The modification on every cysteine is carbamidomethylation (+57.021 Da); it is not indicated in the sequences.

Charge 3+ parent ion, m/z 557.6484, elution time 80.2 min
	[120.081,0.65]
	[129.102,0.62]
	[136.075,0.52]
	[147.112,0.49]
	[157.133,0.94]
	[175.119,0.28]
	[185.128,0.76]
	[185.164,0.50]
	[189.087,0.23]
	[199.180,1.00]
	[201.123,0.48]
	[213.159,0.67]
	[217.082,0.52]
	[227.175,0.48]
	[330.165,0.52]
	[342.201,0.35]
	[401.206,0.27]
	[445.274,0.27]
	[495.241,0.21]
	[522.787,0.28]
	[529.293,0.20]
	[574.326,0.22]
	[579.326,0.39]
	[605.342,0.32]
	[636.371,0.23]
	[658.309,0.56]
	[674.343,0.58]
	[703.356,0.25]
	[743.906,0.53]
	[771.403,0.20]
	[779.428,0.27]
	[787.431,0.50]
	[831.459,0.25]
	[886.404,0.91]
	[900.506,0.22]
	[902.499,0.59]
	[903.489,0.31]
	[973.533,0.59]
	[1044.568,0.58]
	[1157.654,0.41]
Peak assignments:
- 157.133: a2
- 185.128: b2
- 129.102: y1-H2O
- 902.499: y9
- 973.533: y10
- 1044.568: y11
- 743.906: y15^2
- 330.165: int(SE[Methyl]V)
- 147.112: y1
- 1157.654: y12
- 579.326: y12^2
- 522.787: y11^2
- 445.274: y5
- 779.428: y16^2
- 401.206: int(ASE[Methyl]V)
- 703.356: y7
- 831.459: y8
- 574.326: y6
Best match: LASE[Methyl]VLAAAKEEGAAVK
Est. probability: 80%
Competing matches: none close
Measured neutral mass: 1669.923 Da

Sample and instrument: Sample conditions: organism: bacterioplankton community (unclassified bacteria); material: seawater, 0.2-3 µm filter fraction (free-living bacteria); setting: coastal North Sea, 1 m depth, spring phytoplankton bloom; time: sampling day 7; time of day: 9 pm (late); fraction: gel slice 19. Digestion of the proteins employed trypsin. MS instrument: Q Exactive | fragmentation: HCD.